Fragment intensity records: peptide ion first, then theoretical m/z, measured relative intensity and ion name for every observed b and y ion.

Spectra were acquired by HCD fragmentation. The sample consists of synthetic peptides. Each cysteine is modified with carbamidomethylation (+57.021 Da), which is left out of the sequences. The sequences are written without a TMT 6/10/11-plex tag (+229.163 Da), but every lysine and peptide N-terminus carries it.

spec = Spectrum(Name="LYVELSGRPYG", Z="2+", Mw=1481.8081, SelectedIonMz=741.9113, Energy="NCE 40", peak_list=[(343.254, 100, "b1"), (734.429, 87, "b4"), (336.155, 67, "y3"), (506.318, 67, "b2"), (605.386, 53, "b3"), (1140.568, 43, "y10"), (749.394, 39, "y7"), (847.513, 29, "b5"), (574.337, 25, "b8^2"), (977.505, 24, "y9"), (239.103, 22, "y2"), (878.437, 20, "y8"), (636.310, 13, "y6"), (934.545, 13, "b6"), (991.566, 10, "b7"), (492.257, 7, "y4"), (549.278, 5, "y5")])

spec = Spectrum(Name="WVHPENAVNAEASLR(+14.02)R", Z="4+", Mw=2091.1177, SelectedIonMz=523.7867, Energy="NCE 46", peak_list=[(416.250, 100, "b1"), (515.318, 66, "b2"), (175.119, 30, "y1"), (652.377, 20, "b3"), (496.761, 12, "b6^2"), (308.698, 11, "y5^2"), (532.280, 8, "b7^2"), (607.834, 7, "y11^2"), (326.692, 6, "b3^2"), (439.740, 6, "b5^2"), (465.759, 5, "y8^2"), (550.812, 5, "y10^2"), (672.355, 5, "y12^2"), (408.738, 3, "y7^2"), (616.389, 3, "y5"), (720.881, 3, "y13^2"), (273.180, 2, "y4^2"), (545.352, 2, "y4"), (930.512, 2, "y8"), (373.219, 1, "y6^2"), (745.432, 1, "y6"), (816.469, 1, "y7")])

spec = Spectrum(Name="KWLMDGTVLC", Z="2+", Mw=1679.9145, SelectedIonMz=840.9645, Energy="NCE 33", peak_list=[(645.868, 100, "b7^2"), (695.402, 70, "b8^2"), (566.833, 65, "b5^2"), (179.048, 33, "y1"), (292.133, 27, "y2"), (751.944, 26, "b9^2"), (595.344, 14, "b6^2"), (587.428, 7, "b1"), (1290.728, 7, "b7"), (1132.659, 5, "b5"), (1389.797, 4, "b8"), (773.507, 3, "b2"), (886.591, 3, "b3"), (1017.632, 3, "b4"), (391.201, 2, "y3"), (1189.680, 2, "b6"), (1502.880, 1, "b9")])